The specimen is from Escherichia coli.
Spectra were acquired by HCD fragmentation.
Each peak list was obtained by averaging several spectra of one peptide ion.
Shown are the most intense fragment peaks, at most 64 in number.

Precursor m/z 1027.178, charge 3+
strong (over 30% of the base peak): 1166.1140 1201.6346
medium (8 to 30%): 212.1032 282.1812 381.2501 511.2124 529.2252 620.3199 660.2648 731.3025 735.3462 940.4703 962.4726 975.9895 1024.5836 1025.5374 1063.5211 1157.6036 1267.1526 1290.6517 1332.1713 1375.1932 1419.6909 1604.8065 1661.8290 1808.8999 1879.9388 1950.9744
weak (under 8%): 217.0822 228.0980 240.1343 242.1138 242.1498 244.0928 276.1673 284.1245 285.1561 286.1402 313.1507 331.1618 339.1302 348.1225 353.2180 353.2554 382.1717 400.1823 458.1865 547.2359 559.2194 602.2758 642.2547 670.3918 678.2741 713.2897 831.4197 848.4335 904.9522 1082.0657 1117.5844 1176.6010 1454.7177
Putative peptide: ATGTSEMAPALVAAFGGKENITNLDAC[Carbamidomethyl]ITR
Match probability: 99%
Monoisotopic mass: 3078.5114 Da | Explained intensity: 81% | Bonds covered: 20 of 29 | Protein: PTS system glucose-specific EIICB component (ptsG, P69786) | Protein positions: 395-424 | Protein's organism: Escherichia coli | Residues the ladder does not order: A1-T4, S5-E6, L11-V12, G17-K18, A26-I28, T29-R30
Annotated peaks:
m/z 212.1032: b3-H2O
m/z 217.0822: int. SE
m/z 240.1343: int. APA
m/z 242.1498: int. VAA
m/z 244.0928: int. EN
m/z 276.1673: y2
m/z 282.1812: int. PAL
m/z 313.1507: b4-H2O
m/z 331.1618: b4
m/z 348.1225: int. SEM
m/z 353.2180: int. APAL
m/z 381.2501: int. PALV
m/z 400.1823: b5-H2O
m/z 529.2252: b6-H2O
m/z 547.2359: b6
m/z 620.3199: y5
m/z 660.2648: b7-H2O
m/z 678.2741: b7
m/z 731.3025: b8-H2O
m/z 735.3462: y6
m/z 831.4197: y15^2
m/z 848.4335: y7
m/z 904.9522: y16^2
m/z 940.4703: y17^2
m/z 962.4726: y8
m/z 975.9895: y18^2
m/z 1063.5211: y9
m/z 1082.0657: y20^2
m/z 1117.5844: y21^2
m/z 1157.6036: y22-NH3^2
m/z 1166.1140: y22^2
m/z 1176.6010: y10
m/z 1201.6346: y23^2
m/z 1267.1526: y24^2
m/z 1290.6517: y11
m/z 1375.1932: y26^2
m/z 1419.6909: y12
m/z 1604.8065: y14
m/z 1661.8290: y15
m/z 1808.8999: y16
m/z 1879.9388: y17
m/z 1950.9744: y18